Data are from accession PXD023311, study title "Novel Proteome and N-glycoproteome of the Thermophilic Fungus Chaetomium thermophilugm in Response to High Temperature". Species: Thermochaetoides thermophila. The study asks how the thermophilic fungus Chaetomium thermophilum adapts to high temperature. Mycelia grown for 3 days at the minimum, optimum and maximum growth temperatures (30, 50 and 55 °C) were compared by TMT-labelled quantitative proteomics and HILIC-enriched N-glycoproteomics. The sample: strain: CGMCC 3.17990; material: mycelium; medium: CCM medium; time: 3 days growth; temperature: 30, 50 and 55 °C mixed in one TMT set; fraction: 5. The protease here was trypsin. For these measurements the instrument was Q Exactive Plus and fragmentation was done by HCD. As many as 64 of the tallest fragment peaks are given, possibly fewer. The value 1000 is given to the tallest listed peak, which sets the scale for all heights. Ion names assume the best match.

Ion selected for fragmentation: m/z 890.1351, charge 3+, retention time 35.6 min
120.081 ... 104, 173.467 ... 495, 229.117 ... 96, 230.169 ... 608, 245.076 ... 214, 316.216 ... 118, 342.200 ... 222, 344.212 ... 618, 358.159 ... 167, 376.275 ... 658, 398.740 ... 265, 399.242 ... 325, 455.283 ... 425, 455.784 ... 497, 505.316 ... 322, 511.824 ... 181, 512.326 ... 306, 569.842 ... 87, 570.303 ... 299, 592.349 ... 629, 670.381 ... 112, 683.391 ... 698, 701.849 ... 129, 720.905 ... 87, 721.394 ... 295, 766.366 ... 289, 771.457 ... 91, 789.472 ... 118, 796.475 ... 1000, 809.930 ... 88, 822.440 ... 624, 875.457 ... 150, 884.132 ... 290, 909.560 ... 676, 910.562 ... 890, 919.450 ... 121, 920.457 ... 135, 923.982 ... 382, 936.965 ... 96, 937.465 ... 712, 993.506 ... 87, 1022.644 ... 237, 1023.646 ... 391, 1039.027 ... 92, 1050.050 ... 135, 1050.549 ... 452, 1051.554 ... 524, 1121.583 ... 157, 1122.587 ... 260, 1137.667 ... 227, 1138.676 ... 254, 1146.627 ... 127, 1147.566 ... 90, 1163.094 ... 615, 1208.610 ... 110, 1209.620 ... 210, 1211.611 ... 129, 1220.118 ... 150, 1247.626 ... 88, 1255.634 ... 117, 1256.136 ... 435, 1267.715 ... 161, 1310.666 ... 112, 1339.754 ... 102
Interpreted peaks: 376.28: y1 +K[TMT6plex]; 505.32: y2 +E; 592.35: y3 +S; 721.39: y4 +E; 822.44: y5 +T; 937.47: y6 +D; 1050.55: y7 +L; 1121.58: y8 +A; 1208.61: y9 +S; 766.37: y12^2 +E[Cation:Na]AT; 936.97: y15^2 +LLD; 993.51: y16^2 +L; 1050.05: y17^2 +I; 1163.09: y19^2 +PE; 344.21: b1 +[TMT6plex]-N; 570.30: b3 +PE; 683.39: b4 +I; 796.48: b5 +L; 909.56: b6 +L; 1022.64: b7 +L; 1137.67: b8 +D; 919.45: y6-H2O; 316.22: a1; 884.13: parent-H2O^3; 229.12: int LD; 342.20: int LLD; 455.28: int LLLD; 230.17: cleaved tag; 920.46: y6-H2O M+1; 1051.55: y7 M+1; 1138.68: b8 M+1
Proposed peptides:
  [TMT6plex]-NPEILLLDEATSALDTESEK[TMT6plex] with a sodium ion in place of a proton (+21.982 Da) (unlocalised), 90%
Protein: Uncharacterized protein (CTHT_0072760, G0SG01) | Observed mass: 2667.383 Da